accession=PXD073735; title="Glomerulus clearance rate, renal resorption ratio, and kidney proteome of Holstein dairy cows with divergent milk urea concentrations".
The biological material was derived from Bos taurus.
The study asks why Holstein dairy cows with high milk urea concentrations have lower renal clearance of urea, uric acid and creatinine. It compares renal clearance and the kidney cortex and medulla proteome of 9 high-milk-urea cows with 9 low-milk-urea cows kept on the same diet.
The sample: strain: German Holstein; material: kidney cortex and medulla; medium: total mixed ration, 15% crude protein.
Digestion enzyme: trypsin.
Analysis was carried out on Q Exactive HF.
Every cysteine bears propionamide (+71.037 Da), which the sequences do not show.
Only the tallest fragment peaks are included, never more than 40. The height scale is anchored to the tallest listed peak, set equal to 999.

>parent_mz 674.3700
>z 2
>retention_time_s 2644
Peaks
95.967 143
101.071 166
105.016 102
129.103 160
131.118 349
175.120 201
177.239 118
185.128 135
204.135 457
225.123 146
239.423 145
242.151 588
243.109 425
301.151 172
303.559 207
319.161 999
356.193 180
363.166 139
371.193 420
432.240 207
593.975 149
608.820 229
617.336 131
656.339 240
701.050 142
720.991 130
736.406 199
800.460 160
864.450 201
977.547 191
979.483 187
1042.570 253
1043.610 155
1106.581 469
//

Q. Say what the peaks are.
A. 101.071 immonium Q, 175.120 y1, 225.123 b2-NH3, 242.151 b2, 371.193 b3, 608.820 y10-H2O++, 736.406 y6, 800.460 y7-CH4SO, 864.450 y7, 977.547 y8, 1106.581 y9

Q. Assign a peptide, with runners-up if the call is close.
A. IQELQM(+15.99)TTVLR, 99%

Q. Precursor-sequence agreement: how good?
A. m/z calculated: 674.3687. Resulting error: +2.0 ppm.

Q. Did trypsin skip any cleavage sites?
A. No.

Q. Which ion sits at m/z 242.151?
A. The peak at m/z 242.151 is assigned to b2, which represents the first 2 residues (IQ), charge 1+.